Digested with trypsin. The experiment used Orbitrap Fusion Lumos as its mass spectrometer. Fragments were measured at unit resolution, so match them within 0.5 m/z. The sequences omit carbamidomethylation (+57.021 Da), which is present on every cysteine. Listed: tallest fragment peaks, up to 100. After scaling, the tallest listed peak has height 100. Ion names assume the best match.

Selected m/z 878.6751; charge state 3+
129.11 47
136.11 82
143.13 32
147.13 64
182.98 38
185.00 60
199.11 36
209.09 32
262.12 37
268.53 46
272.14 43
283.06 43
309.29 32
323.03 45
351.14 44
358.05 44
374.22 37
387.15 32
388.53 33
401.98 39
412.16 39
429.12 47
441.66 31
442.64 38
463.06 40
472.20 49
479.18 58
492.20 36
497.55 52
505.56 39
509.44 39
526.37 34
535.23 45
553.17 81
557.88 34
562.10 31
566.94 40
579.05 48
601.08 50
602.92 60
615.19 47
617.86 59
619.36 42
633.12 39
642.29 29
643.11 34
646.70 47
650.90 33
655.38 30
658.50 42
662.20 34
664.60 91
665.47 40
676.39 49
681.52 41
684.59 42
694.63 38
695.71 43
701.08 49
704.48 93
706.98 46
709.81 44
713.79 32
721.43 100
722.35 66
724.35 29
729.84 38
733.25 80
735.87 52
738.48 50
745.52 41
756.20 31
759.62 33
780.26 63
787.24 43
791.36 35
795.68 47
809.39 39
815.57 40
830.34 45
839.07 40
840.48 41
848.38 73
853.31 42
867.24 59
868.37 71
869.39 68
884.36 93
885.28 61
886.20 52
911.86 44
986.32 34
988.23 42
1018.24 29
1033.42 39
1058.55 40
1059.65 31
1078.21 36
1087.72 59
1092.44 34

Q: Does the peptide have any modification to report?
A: Yes, list phosphorylation on S12.

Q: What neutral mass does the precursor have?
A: Mass (neutral) 2633.003 Da, computed as (m/z − 1.00728) × 3.

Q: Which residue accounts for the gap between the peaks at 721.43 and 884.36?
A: The spacing comes out at 162.93. That corresponds to tyrosine (Y), residue mass 163.06.

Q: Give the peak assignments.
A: {"147.13": "y1", "374.22": "y3", "733.25": "y6", "848.38": "y7", "1092.44": "y9", "745.52": "y12++", "143.13": "b2", "351.14": "b4", "479.18": "b5", "721.43": "b7", "884.36": "b8", "136.11": "imm Y", "885.28": "b8 M+1"}

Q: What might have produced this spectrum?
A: AAAHQQNYFNDS[+79.9663]DDEDDEDNIK
P(correct): 95%
Could also be: AAAHQQNY[+79.9663]FNDSDDEDDEDNIK (confidence 5%)

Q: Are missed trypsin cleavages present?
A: The peptide contains none.

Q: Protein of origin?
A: Chromo domain-containing protein 1 (CHD1, P32657), residues 25 to 46.

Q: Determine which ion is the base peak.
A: m/z 721.43 represents b7, namely the first 7 residues (AAAHQQN), charge 1+.